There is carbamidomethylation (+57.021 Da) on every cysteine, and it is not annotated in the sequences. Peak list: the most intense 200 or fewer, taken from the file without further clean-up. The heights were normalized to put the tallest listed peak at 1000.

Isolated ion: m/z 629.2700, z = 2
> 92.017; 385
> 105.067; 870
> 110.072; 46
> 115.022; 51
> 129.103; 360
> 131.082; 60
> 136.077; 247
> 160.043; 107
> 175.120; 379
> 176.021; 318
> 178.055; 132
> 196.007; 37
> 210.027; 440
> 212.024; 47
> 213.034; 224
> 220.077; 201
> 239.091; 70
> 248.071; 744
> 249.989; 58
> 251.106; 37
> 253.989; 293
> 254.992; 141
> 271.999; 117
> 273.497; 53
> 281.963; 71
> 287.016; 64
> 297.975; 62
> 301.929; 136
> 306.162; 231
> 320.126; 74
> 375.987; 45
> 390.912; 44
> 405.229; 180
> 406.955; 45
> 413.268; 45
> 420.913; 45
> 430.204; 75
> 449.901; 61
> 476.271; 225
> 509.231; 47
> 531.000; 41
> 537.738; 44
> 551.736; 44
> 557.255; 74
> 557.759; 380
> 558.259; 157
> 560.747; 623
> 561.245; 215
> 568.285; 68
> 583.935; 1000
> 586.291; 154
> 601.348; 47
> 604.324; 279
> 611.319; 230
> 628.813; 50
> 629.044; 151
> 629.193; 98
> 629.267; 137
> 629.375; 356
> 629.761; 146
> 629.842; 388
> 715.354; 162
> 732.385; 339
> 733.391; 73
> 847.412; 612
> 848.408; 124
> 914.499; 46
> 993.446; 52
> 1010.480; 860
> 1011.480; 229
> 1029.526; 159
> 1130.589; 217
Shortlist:
#1 SCYDQQAVMR, probability 99%
Modified residues: only the fixed ones
Calculated monoisotopic mass: 1256.5278 Da
Error: -1.9 ppm
Cleavages seen: 8 of 9
Measured neutral mass: 1256.525 Da
Matched peaks: {"136.077": "imm. Y", "175.120": "y1", "220.077": "a2", "248.071": "b2", "306.162": "y2", "405.229": "y3", "476.271": "y4", "604.324": "y5", "715.354": "y6-NH3", "732.385": "y6", "733.391": "y6 M+1", "847.412": "y7", "848.408": "y7 M+1", "993.446": "y8-NH3", "1010.480": "y8", "1011.480": "y8 M+1"}

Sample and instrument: Protease for the digest: trypsin. The peptides were measured on Q Exactive.